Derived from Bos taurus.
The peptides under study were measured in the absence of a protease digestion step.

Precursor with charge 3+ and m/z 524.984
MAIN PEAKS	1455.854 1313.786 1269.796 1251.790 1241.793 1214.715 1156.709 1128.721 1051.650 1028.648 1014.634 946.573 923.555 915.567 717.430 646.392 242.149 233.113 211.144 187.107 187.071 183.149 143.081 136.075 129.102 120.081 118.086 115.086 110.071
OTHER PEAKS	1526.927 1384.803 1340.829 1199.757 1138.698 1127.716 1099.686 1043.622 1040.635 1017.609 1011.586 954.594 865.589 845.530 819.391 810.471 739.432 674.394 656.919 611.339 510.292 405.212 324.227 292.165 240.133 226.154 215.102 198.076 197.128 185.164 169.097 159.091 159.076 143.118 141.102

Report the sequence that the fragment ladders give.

The precursor, m/z 524.984 with charge state 3+, has neutral mass 1571.930 Da.

Series: y; read from: C-terminus; start: water plus a proton (19.018):
y1 118.086: +99.068 = V
y2 233.113: +115.027 = D
y ion 1040.635: +807.522 = an open gap
Beyond the last y ion, up to the whole peptide (MH+): 532.30 = an open gap

b ions, from the N-terminus, starting at a proton (1.007):
b2 143.081: +142.074 = tentatively A + A
b3 242.149: +99.068 = V
b4 405.212: +163.063 = Y
b6 646.392: +241.180 = a gap, perhaps K + L/I
b7 717.430: +71.038 = A
b8 845.530: +128.100 = K
b9 946.573: +101.043 = T
b10 1043.622: +97.049 = P
b11 1156.709: +113.087 = L/I
b12 1269.796: +113.087 = L/I
b13 1340.829: +71.033 = A
b14 1455.854: +115.025 = D
From the last b ion to the whole peptide (MH+, less water): 99.07 = V

Joining the ladders at b 405.212 and y 1040.635: 128.10 = K
Joining the ladders at b 646.392 and y 1040.635: 113.08 = L/I

These singly charged ions give only part of the sequence: <gap 142.074>VYKLAKTPLLADV. Each L may be isoleucine.

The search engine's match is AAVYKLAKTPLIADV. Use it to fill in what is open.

AA accounts for the 142.074 gap (calc. 142.074).
The whole peptide comes to 1571.929 Da, against 1571.930 measured.

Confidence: 99%
Fragment ions: 115.09 a(2); 118.09 y(1); 136.08 immonium Y; 143.08 b(2); 159.08 internal-AD-28; 183.15 internal-PL-28; 187.07 internal-AD; 211.14 internal-PL; 215.10 y(2)-18; 233.11 y(2); 242.15 b(3); 292.17 internal-YK; 324.23 internal-PLI; 405.21 b(4); 510.29 internal-PLIAD; 646.39 b(6); 717.43 b(7); 845.53 b(8); 946.57 b(9); 1040.64 y(10); 1043.62 b(10); 1128.72 a(11); 1138.70 b(11)-18; 1156.71 b(11); 1241.79 a(12); 1251.79 b(12)-18; 1269.80 b(12); 1313.79 y(12)-18; 1340.83 b(13); 1455.85 b(14)